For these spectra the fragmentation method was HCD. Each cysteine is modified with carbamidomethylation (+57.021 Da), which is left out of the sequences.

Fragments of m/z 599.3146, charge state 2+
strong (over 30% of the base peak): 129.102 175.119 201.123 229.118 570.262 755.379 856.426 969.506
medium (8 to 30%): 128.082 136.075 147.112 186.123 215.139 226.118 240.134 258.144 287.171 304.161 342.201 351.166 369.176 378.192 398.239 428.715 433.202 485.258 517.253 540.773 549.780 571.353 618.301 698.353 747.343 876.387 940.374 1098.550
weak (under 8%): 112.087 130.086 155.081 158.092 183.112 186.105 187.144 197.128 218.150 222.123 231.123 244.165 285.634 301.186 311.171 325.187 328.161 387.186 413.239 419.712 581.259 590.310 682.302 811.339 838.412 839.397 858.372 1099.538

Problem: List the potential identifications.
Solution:
- VEITGKHEER [almost certain]

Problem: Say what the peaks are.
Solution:
112.087: immonium R-NH3
158.092: y1-NH3
175.119: y1
186.123: internal-GK
187.144: internal-IT-CO
197.128: internal-IT-H2O
201.123: a2
215.139: internal-IT
229.118: b2
287.171: internal-TGK
304.161: y2
342.201: b3
378.192: y6(2+)
419.712: y7-H2O(2+)
428.715: y7(2+)
433.202: y3
485.258: y8(2+)
540.773: y9-H2O(2+)
549.780: y9(2+)
570.262: y4
590.310: precursor-H2O(2+)
698.353: y5
755.379: y6
838.412: y7-H2O
839.397: y7-NH3
856.426: y7
969.506: y8
1098.550: y9

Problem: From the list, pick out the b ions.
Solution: b2 and b3.